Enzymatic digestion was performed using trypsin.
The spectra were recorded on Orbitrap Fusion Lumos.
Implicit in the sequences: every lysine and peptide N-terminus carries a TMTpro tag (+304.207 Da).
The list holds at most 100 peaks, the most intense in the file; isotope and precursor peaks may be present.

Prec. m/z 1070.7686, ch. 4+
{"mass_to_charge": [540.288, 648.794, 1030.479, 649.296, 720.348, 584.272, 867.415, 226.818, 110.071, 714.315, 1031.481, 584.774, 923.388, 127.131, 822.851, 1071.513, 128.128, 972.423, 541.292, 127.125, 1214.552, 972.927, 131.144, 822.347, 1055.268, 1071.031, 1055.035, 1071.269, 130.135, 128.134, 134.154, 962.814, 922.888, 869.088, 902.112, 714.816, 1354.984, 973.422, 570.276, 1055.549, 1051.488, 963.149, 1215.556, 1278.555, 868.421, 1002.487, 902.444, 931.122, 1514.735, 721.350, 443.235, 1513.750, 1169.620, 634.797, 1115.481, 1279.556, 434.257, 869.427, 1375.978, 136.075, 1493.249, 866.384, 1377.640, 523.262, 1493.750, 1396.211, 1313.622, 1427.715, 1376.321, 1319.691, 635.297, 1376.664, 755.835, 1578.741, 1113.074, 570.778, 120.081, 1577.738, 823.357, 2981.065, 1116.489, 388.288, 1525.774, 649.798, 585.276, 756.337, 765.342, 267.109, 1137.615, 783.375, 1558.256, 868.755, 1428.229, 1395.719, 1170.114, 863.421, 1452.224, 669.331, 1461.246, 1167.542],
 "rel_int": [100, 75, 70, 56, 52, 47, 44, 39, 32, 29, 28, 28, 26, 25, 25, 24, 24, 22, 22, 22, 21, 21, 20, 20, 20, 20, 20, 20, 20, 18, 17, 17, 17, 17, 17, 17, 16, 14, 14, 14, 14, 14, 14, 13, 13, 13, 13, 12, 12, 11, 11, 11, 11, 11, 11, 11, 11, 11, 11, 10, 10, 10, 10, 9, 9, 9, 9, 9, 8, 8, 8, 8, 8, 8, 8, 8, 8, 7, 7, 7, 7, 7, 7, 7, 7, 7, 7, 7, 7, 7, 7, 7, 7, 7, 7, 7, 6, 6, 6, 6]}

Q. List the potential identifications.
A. EGNDFYHEMTDSNVIDKVSLVYGQM[Oxidation]NEPPGNR [99%]

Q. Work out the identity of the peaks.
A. 540.288 [y5]; 648.794 [b8^2]; 1030.479 [b6]; 649.296 [b8^2 iso1]; 720.348 [b4]; 584.272 [b7^2]; 867.415 [b5]; 110.071 [imm(H)]; 714.315 [b9^2]; 1031.481 [b6 iso1]; 584.774 [b7^2 iso1]; 923.388 [b13^2 iso1]; 127.131 [tag reporter]; 822.851 [b11^2 iso1]; 128.128 [tag reporter]; 972.423 [b14^2]; 541.292 [y5 iso1]; 127.125 [tag reporter]; 1214.552 [y11-CH4SO]; 972.927 [b14^2 iso1]; 131.144 [tag reporter]; 822.347 [b11^2]; 130.135 [tag reporter]; 128.134 [tag reporter]; 134.154 [tag reporter]; 922.888 [b13^2]; 714.816 [b9^2 iso1]; 973.422 [b14^2 iso2]; 1051.488 [y10-CH4SO]; 1215.556 [y11-CH4SO iso1]; 1278.555 [y11]; 868.421 [b5 iso1]; 1002.487 [a6]; 721.350 [b4 iso1]; 443.235 [y4]; 1115.481 [y10]; 1279.556 [y11 iso1]; 434.257 [b1]; 869.427 [b5 iso2]; 136.075 [imm(Y)]; 523.262 [y5-NH3]; 1313.622 [y12-CH4SO]; 755.835 [b10-H2O^2]; 1578.741 [y14 iso1]; 120.081 [imm(F)]; 1577.738 [y14]; 823.357 [b11^2 iso2]; 1116.489 [y10 iso1]; 649.798 [b8^2 iso2]; 585.276 [b7^2 iso2]; 756.337 [b10-H2O^2 iso1]; 267.109 [internal HE]; 783.375 [y7]; 1452.224 [b20^2]; 669.331 [y6]; 1167.542 [b7]